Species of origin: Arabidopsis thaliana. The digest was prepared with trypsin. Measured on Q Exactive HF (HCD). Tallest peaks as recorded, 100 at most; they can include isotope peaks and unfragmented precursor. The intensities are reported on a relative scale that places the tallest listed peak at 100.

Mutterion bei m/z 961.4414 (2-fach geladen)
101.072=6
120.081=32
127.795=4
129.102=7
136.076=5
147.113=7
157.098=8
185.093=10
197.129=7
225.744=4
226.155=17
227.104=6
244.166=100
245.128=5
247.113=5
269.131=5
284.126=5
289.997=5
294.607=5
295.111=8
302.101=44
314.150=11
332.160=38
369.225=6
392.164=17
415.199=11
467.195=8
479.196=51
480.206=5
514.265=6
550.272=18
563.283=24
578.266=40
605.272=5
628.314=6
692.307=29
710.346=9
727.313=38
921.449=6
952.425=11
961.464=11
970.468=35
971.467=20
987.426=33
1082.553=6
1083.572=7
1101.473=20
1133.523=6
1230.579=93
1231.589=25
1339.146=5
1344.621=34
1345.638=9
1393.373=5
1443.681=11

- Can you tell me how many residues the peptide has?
  16 residues long.

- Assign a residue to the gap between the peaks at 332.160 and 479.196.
  With a residue mass of 147.035, methionine (M) with oxidation matches the gap of 147.036.

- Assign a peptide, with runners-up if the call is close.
  SPFM[+15.9949]VNPYPYFGFDPK
Match probability: 99%

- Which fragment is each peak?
  y1 +K (147.113) | y2 +P (244.166) | y5 +GFD (563.283) | y6 +F (710.346) | y8 +PY (970.468) | y9 +Y (1133.523) | y10 +P (1230.579) | y11 +N (1344.621) | y12 +V (1443.681) | b2 +SP (185.093) | b3 +F (332.160) | b4 +M[+15.9949] (479.196) | b5 +V (578.266) | b6 +N (692.307) | b8 +PY (952.425) | y1-H2O (129.102) | y2-H2O (226.155) | b3-H2O (314.150) | b4-CH4SO (415.199) | b5-CH4SO (514.265) | b6-CH4SO (628.314) | a2 (157.098) | a5 (550.272) | int(PF) (245.128) | int(M[+15.9949]V) (247.113) | int(FM[+15.9949]) (295.111) | int(PFM[+15.9949]) (392.164) | int(FGFD) (467.195) | int(PFM[+15.9949]VN) (605.272) | int(PYFGFD) (727.313) | immonium F (120.081) | immonium Y (136.076) | y8 isotope (971.467) | y10 isotope (1231.589)